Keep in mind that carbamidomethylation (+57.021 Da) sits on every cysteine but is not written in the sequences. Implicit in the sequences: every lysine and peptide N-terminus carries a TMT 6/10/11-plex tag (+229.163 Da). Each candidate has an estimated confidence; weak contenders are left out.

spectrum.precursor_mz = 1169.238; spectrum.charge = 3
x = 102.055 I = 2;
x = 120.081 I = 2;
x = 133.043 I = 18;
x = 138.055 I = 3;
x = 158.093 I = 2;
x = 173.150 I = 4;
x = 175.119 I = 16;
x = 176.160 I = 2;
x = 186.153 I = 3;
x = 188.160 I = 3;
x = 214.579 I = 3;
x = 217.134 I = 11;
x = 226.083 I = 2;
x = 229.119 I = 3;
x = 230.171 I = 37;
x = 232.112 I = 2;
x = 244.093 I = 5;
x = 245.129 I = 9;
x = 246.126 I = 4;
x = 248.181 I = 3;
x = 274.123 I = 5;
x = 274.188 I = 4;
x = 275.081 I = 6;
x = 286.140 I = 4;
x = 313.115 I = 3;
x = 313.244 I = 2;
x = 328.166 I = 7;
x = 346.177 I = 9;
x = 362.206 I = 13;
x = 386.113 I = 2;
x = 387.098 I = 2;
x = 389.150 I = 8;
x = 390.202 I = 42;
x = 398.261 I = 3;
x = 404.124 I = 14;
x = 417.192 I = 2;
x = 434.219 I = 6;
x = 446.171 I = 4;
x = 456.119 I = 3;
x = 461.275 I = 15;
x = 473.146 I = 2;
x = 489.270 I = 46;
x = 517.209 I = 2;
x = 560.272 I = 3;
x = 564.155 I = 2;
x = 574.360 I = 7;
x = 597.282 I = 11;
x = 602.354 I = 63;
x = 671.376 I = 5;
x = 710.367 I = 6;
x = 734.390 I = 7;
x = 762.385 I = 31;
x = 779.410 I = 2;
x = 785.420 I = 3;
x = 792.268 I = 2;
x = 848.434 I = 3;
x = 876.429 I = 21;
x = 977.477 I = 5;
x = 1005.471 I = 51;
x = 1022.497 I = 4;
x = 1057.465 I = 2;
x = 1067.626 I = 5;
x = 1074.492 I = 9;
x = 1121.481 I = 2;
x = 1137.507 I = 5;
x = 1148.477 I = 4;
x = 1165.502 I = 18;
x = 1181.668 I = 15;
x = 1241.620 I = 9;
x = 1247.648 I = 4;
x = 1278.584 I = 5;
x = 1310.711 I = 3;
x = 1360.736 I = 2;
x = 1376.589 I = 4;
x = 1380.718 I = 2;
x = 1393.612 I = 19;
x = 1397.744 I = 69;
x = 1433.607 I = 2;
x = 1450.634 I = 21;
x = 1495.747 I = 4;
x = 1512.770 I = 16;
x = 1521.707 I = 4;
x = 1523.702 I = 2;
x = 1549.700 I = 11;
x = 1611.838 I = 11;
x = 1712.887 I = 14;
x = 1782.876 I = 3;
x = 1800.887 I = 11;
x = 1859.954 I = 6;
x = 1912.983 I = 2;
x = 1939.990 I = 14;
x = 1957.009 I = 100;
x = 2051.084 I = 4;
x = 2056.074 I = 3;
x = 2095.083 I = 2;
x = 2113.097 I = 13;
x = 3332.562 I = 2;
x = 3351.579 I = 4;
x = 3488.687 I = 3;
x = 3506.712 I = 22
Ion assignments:
* 102.055 = immonium E
* 120.081 = immonium F
* 133.043 = immonium C(cam)
* 158.093 = y1-NH3
* 175.119 = y1
* 217.134 = int(PF-CO)
* 226.083 = int(NE-H2O)
* 229.119 = int(LD)
* 230.171 = tag ion
* 244.093 = int(NE)
* 245.129 = int(PF)
* 246.126 = int(IC-CO)
* 274.123 = int(IC)
* 274.188 = y2
* 275.081 = int(CN)
* 286.140 = int(LDG)
* 328.166 = int(PFT-H2O)
* 346.177 = int(PFT)
* 362.206 = a1
* 386.113 = int(CNE-H2O)
* 389.150 = int(CLD)
* 390.202 = b1
* 404.124 = int(CNE)
* 417.192 = y3-NH3
* 434.219 = y3
* 446.171 = int(CLDG)
* 461.275 = a2
* 489.270 = b2
* 517.209 = int(ICNE)
* 560.272 = int(PFTVD)
* 564.155 = int(CNEC)
* 574.360 = a3
* 597.282 = y4
* 602.354 = b3
* 710.367 = y5
* 734.390 = a4
* 762.385 = b4
* 848.434 = y12-NH3(2+)
* 876.429 = b5
* 977.477 = a6
* 1005.471 = b6
* 1067.626 = y6
* 1137.507 = a7
* 1148.477 = b7-NH3
* 1165.502 = b7
* 1181.668 = y7
* 1278.584 = b8
* 1310.711 = y8
* 1376.589 = b9-NH3
* 1380.718 = y9-NH3
* 1393.612 = b9
* 1397.744 = y9
* 1433.607 = b10-NH3
* 1450.634 = b10
* 1495.747 = y10-NH3
* 1512.770 = y10
* 1521.707 = a11
* 1549.700 = b11
* 1611.838 = y11
* 1712.887 = y12
* 1859.954 = y13
* 1939.990 = y14-NH3
* 1957.009 = y14
* 2056.074 = y15
* 2095.083 = y16-H2O
* 2113.097 = y16
Interpretation: CVICNECLDGVPFTVDSENKIYCVR (confident, 99%)
Mods: only the fixed ones
Molecular formula: C144[13C]8H243N37[15N]2O47S4
Theoretical neutral mass: 3504.6915 Da
Share of listed intensity explained: 87%
Cleavages seen: 24 of 24
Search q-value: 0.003
Source protein: LIM domain-containing protein 1 (LIMD1, Q9UGP4)
Protein positions: 563-587
Protein's organism: Homo sapiens
Measured neutral mass: 3504.692 Da

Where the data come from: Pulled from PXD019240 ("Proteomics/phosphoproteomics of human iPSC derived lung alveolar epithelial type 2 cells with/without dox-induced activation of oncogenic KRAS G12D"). Taxonomy: Homo sapiens. Conditions of this sample: strain: iPSC line with NKX2-1 GFP and SFTPC tdTomato reporters; material: iPSC-derived alveolar epithelial type 2 cells; genotype: doxycycline-inducible KRAS G12D in AAVS1; extract: whole proteome; tmt mix: doxycycline vs vehicle. Enzyme: trypsin. The instrument in this experiment was Q Exactive HF-X. Note that fragments of known charge are reported as if singly charged.